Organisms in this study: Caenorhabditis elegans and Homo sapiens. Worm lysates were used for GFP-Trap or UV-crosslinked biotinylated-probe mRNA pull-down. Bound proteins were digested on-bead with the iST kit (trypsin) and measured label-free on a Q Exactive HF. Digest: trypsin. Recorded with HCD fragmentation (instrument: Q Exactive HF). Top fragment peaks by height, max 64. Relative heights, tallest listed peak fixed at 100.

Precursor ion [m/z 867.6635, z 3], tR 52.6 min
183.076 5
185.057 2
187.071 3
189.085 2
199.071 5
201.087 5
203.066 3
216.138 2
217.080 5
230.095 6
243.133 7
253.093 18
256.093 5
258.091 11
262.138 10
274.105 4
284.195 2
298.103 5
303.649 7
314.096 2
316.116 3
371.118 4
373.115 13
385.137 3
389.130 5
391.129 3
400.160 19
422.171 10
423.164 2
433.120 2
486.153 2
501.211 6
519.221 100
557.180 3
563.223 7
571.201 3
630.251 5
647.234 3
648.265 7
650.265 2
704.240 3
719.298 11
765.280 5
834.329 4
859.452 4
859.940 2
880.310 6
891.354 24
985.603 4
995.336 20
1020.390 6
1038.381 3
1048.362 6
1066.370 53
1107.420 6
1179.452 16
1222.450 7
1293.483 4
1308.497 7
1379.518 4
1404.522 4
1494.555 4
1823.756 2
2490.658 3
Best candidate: DHFYSDDDAIEADSEGDAEPC[Carbamidomethyl]DK
Confidence: 99%
Mods: carbamidomethylation on C21 | Calculated mass: 2599.9769 Da | Precursor error: -3.2 ppm | Intensity explained: 86% | Backbone bonds with an ion: 19 of 22 | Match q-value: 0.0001 | Organism: Homo sapiens | Order not shown by the fragments: D1-H2, S5-D6, D22-K23
Ions assigned: 519.221 (y_4), 1066.370 (b_9), 891.354 (y_8), 995.336 (b_8), 400.160 (b_3), 253.093 (b_2), 1179.452 (b_10), 373.115 (int(PC[Carbamidomethyl]D)), 258.091 (int(PC[Carbamidomethyl])), 719.298 (y_6), 422.171 (y_3), 262.138 (y_2), 1308.497 (b_11), 563.223 (b_4), 648.265 (y_5), 1222.450 (y_11), 243.133 (int(IE)), 1107.420 (y_10), 1048.362 (b_9-H2O), 230.095 (int(PC[Carbamidomethyl]-CO)), 880.310 (b_7), 501.211 (y_4-H2O), 1020.390 (y_9), 183.076 (int(EA-H2O)), 630.251 (y_5-H2O), 217.080 (int(SE)), 199.071 (int(SE-H2O)), 389.130 (int(DSEG)), 201.087 (int(EA)), 765.280 (b_6), 1293.483 (y_12), 834.329 (y_7), 1494.555 (b_13), 1404.522 (y_13-H2O), 1379.518 (b_12), 187.071 (int(DA)), 203.066 (int(SD)), 1038.381 (a_9), 185.057 (int(SD-H2O)), 189.085 (int(SE-CO)), 433.120 (int(SDDD))